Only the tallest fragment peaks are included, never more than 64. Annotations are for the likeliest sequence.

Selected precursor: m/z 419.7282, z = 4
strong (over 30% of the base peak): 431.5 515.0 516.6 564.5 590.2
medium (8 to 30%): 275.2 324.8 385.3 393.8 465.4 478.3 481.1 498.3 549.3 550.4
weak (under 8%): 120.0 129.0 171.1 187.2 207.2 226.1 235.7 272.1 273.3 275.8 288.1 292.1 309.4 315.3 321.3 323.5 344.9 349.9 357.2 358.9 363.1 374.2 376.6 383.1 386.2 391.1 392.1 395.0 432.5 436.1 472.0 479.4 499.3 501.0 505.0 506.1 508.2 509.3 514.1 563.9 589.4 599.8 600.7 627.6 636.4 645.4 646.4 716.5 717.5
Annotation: y4 at 478.3; y5 +A at 549.3; y5++ at 275.2; y6++ +V at 324.8; b9++ at 465.4; b10++ +V at 515.0; b11++ +V at 564.5; b12++ +A at 599.8; y4 iso1 at 479.4; y5 iso1 at 550.4
Suggested sequence: DAQHHGILGVVAYKPA (confidence 99%)
Formula: C76H118N22O21 | Precursor mass error: -0.3 ppm | Explained intensity: 38% | Backbone bonds with an ion: 4 of 15 | Organism: Schizosaccharomyces pombe | Residues the ladder does not order: D1-G9, Y13-A16

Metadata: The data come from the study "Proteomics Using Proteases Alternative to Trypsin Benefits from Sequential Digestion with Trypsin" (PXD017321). Sampled organism(s): Schizosaccharomyces pombe OY26. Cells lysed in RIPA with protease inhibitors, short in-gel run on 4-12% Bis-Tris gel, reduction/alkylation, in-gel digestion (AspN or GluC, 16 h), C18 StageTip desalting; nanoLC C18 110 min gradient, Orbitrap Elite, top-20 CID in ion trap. The peptides come from proteins digested with Asp-N. Precursors were fragmented using CID; instrument: LTQ Orbitrap Elite. Low-resolution MS/MS; allow 0.5 m/z on fragment masses.